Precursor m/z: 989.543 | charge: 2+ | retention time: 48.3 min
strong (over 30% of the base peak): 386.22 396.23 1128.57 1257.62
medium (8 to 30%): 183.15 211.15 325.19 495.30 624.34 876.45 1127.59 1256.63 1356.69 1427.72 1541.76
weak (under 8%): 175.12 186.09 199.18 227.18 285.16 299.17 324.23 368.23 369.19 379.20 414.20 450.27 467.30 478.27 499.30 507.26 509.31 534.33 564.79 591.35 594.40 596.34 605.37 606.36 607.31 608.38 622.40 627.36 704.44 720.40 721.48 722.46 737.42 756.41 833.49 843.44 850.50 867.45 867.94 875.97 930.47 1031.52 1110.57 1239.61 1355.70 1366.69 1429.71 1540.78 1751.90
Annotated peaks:
- y1+ +R, 175.12
- y3+ +PN, 386.22
- y4+ +I, 499.30
- y5+ +Q, 627.36
- y6+ +Q[Deamidated], 756.41
- y7+ +S, 843.44
- y8+ +S, 930.47
- y9+ +T, 1031.52
- y10+ +P, 1128.57
- y10++, 564.79
- y11+ +E, 1257.62
- y12+ +V, 1356.69
- y13+ +A, 1427.72
- y14+ +N, 1541.76
- y16+ +PI, 1751.90
- y16++, 876.45
- b2+ +LL, 227.18
- b3+ +P, 324.23
- b6+ +INA, 622.40
- b8+ +VE, 850.50
- y3-NH3+, 369.19
- y9-H2O++, 507.26
- y11-H2O+, 1239.61
- y16-H2O++, 867.45
- y16-NH3++, 867.94
- b5-NH3+, 534.33
- b6-NH3+, 605.37
- b7-NH3+, 704.44
- a2+, 199.18
- a6+, 594.40
- int LP-CO, 183.15
- int NA, 186.09
- int LP, 211.15
- int NAV, 285.16
- int INA, 299.17
- int PIN, 325.19
- int PINA, 396.23
- int NAVE, 414.20
- int PINAV, 495.30
- int PINAVE, 624.34
Peptide: LLPINAVEPTSSQ[Deamidated]QIPNR
ID confidence: 0.95
Calculated monoisotopic mass: 1977.0531 Da
Bond coverage: 15 of 17
Protein match: Probable methyltransferase-like protein 25 (METTL25, Q8N6Q8)
Order not shown by the fragments: P16-N17

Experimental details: Sample organism: Homo sapiens. Fragmentation technique: HCD.